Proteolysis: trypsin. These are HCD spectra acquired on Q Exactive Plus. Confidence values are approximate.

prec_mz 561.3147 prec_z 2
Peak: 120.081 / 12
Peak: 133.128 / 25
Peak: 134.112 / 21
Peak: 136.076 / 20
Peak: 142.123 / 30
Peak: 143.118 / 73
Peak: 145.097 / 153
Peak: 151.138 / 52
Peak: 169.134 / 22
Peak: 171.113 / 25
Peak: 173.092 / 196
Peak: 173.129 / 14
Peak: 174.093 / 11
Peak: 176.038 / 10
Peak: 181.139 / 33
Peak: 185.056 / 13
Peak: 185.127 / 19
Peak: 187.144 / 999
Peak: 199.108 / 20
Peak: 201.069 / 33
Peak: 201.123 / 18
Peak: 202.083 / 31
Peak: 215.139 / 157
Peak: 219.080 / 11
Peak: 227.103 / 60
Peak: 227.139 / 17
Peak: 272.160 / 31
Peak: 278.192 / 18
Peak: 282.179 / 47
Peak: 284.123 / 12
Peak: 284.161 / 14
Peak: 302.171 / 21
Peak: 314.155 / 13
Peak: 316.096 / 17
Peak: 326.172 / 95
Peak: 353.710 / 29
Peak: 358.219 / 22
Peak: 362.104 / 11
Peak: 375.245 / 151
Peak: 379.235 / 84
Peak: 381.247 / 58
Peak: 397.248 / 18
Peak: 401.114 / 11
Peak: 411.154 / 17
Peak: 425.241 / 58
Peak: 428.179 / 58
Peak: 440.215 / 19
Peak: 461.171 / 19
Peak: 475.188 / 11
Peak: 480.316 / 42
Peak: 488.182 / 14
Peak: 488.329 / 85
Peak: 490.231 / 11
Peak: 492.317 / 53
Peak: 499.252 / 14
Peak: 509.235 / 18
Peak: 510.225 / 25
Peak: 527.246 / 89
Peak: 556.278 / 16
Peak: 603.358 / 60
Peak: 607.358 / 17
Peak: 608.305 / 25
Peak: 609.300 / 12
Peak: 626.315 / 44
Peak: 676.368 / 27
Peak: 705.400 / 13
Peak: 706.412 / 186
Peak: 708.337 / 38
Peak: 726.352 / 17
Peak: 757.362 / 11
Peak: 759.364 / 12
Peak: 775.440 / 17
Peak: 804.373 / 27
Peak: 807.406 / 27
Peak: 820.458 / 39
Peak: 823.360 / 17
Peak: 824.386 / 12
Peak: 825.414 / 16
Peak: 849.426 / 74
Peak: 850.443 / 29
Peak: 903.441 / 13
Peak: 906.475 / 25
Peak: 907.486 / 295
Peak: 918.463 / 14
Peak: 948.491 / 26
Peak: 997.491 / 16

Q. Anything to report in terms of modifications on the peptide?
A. Yes, the peptide bears a SILAC label on K10.

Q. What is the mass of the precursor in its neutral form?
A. 1120.615 Da, the result of (m/z minus 1.00728) times 2.

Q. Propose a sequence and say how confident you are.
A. TISNPEVVMK[Label:2H(4)]
Est. probability: 99%

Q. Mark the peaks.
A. 151.14 y1 | 282.18 y2 | 381.25 y3 | 480.32 y4 | 706.41 y6 | 353.71 y6 2+ | 820.46 y7 | 907.49 y8 | 215.14 b2 | 302.17 b3 | 133.13 y1-H2O | 134.11 y1-NH3 | 284.16 b3-H2O | 187.14 a2 | 173.13 internal IS-CO | 199.11 internal PE-CO | 201.12 internal IS | 202.08 internal SN | 227.10 internal PE | 326.17 internal PEV | 425.24 internal PEVV | 428.18 internal SNPE | 440.22 internal NPEV | 556.28 internal PEVVM

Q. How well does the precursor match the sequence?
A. The expected m/z is 561.3123, making the error +4.3 ppm.